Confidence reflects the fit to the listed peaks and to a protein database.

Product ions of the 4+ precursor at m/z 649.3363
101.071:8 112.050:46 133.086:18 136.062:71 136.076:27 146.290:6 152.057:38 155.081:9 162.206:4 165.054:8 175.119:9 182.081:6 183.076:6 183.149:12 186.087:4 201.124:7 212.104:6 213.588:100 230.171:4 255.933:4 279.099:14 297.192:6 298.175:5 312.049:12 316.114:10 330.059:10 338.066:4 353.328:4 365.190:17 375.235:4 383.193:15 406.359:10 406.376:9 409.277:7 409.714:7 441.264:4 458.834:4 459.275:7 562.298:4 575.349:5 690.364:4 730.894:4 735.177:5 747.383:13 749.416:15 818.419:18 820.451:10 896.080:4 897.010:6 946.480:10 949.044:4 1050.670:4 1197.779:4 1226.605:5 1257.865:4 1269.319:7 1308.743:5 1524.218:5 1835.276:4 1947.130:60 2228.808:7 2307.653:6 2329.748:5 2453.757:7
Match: [TMT6plex]-ASASGSGAQVGGPISSGSSASSVTVTR - fairly confident
PTMs: a TMT 6/10/11-plex tag on the N-terminus | Formula: C102[13C]4H181N32[15N]O42 | Calculated mass: 2593.3146 Da | Precursor mass error: +0.6 ppm | Cleavages seen: 10 of 26 | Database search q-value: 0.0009 | Species: Homo sapiens | Measured neutral mass: 2593.316 Da
Identified fragments: 175.119 y1, 375.235 y3, 575.349 y5, 749.416 y7, 820.451 y8, 459.275 b3, 690.364 b6, 747.383 b7, 818.419 b8, 946.480 b9, 441.264 b3-H2O, 101.071 imm. Q, 230.171 cleaved tag

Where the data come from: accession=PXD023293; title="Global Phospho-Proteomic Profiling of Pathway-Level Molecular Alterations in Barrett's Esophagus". The analysed material came from Homo sapiens. The proteins underwent trypsin digestion. Data were collected on Q Exactive HF-X. Processing: isotope clusters collapsed and converted to charge 1; other peaks left as measured.